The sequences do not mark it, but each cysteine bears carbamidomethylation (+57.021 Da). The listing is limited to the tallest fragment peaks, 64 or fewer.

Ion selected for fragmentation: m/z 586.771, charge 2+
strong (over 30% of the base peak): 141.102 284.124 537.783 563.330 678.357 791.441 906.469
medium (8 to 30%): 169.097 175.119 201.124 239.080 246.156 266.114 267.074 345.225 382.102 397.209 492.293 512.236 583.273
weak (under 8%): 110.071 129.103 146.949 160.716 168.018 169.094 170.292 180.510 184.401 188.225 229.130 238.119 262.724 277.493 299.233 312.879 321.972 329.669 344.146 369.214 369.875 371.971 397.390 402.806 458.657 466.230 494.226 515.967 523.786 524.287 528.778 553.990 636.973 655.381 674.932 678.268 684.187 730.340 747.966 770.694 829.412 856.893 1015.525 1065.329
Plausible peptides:
* S(ph)VDLDAFVAR [99%]
Calculated mass: 1171.5275 Da
Cleavages seen: 8 of 9
Protein match: CD2-associated protein (Cd2ap, Q9JLQ0)
Location: 458-467
Protein's organism: Mus musculus
Neutral mass: 1171.527 Da
Residues whose order the peaks leave open: S1-V2
Interpreted peaks: 169.097 (b2-H3PO4); 175.119 (y1); 229.130 (y2-NH3); 239.080 (a2); 246.156 (y2); 267.074 (b2); 284.124 (b3-H3PO4); 344.146 (internal DLD); 345.225 (y3); 382.102 (b3); 397.209 (b4-H3PO4); 492.293 (y4); 512.236 (b5-H3PO4); 537.783 (precursor-H3PO4(2+)); 563.330 (y5); 583.273 (b6-H3PO4); 678.357 (y6); 730.340 (b7-H3PO4); 791.441 (y7); 829.412 (b8-H3PO4); 906.469 (y8)

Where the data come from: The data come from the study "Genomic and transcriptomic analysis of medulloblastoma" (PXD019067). The sample was taken from Mus musculus. Recorded for this sample: material: cerebellar neural progenitor cells (primary culture); extract: phosphopeptides. The proteins underwent trypsin digestion. Measured on LTQ Orbitrap Elite.